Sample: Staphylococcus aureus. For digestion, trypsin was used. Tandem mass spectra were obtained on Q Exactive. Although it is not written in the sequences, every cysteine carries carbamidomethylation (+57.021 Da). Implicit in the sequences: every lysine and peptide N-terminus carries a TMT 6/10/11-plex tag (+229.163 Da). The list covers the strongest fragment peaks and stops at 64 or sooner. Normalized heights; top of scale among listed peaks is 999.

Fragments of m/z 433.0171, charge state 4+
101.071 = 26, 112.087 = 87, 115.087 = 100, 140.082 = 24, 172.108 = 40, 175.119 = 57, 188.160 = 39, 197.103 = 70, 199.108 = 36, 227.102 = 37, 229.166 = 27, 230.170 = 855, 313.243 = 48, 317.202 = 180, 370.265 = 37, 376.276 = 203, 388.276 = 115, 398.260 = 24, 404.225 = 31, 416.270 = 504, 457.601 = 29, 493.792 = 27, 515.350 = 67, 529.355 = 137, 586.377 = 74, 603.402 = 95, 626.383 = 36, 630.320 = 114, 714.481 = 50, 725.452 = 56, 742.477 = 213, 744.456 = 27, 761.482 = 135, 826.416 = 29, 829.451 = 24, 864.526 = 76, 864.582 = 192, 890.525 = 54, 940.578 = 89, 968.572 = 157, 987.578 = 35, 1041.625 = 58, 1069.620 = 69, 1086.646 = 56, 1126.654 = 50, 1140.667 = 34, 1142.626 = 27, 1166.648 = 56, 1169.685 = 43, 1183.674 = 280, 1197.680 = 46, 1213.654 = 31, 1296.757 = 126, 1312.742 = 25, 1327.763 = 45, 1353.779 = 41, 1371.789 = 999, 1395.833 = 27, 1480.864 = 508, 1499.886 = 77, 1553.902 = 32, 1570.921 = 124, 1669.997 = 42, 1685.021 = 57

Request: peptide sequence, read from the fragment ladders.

The precursor m/z of 433.0171 at charge 4+ translates to a neutral mass of 1728.039 Da.

y series read C-terminus first; origin at water plus a proton (19.018):
y1 376.276: +357.258 = K(+229.16)
y ion 761.482: +385.206 = a gap (residues unknown)
y ion 890.525: +129.043 = E
y ion 987.578: +97.053 = P
The gap from the last y ion to the whole peptide (MH+) is 741.47, which corresponds to a gap (residues unknown)

The b ions, taken from the N-terminus, build up from a proton (1.007):
b1 317.202: +316.195 = S with the terminal +229.16
b2 416.270: +99.068 = V
b3 529.355: +113.085 = L/I
b4 586.377: +57.022 = G
b5 742.477: +156.100 = R
b7 968.572: +226.095 = a mass that would fit E + P
b8 1069.620: +101.048 = T
b9 1197.680: +128.060 = Q
b10 1353.779: +156.099 = R
From the last b ion to the whole peptide (MH+ - H2O): 357.26 = K(+229.16)

The peptide comes out as SVIGRPETQRK, calculated mass 1728.041 Da. The steps do not tell L from I, so the letters chosen there are not shown by the ladders.

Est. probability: 99%
Annotation: 101.071: imm Q | 112.087: imm R-NH3 | 230.170: cleaved tag | 317.202: b1 | 376.276: y1 | 388.276: a2 | 398.260: b2-H2O | 416.270: b2 | 515.350: y2-NH3 | 529.355: b3 | 586.377: b4 | 714.481: a5 | 725.452: b5-NH3 | 742.477: b5 | 744.456: y4-NH3 | 761.482: y4 | 890.525: y5 | 940.578: a7 | 968.572: b7 | 987.578: y6 | 1041.625: a8 | 1069.620: b8 | 1126.654: y7-NH3 | 1169.685: a9 | 1183.674: y8-NH3 | 1197.680: b9 | 1296.757: y9-NH3 | 1353.779: b10 | 1395.833: y10-NH3